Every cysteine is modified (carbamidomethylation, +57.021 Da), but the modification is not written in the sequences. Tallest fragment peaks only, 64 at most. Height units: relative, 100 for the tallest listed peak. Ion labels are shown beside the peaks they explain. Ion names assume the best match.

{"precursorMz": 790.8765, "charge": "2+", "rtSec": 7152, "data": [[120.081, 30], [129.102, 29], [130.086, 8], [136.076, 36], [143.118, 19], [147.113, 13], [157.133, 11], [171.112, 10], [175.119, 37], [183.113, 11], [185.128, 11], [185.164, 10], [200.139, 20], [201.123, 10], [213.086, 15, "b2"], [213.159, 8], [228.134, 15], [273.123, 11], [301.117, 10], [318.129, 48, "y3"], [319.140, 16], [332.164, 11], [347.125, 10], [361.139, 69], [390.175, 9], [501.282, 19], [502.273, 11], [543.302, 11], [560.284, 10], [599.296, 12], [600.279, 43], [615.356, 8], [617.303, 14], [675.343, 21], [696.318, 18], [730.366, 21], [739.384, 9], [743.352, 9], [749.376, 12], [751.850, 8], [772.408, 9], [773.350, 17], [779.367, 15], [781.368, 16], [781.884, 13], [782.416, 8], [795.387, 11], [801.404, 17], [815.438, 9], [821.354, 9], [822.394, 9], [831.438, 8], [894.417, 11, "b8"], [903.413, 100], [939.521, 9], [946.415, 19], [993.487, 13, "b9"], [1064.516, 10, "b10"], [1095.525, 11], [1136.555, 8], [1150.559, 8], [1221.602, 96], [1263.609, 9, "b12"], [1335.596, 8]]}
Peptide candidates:
1. [Gln->pyro-Glu]-QTCHISIAVAAQPDS, 0.85
Modifications: cyclisation to pyroglutamate on the N-terminus
Chemical formula: C66H105N19O24S
Matched intensity: 9%
Stretches of unproven order: Q1-T2, C3-A8, A11-Q12, P13-S15

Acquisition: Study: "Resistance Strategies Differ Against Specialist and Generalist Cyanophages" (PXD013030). Sample conditions: organism: Synechococcus; treatment: uninfected. The protein sample was treated with trypsin for digestion. Peptides were fragmented with HCD and the spectra were recorded on Q Exactive.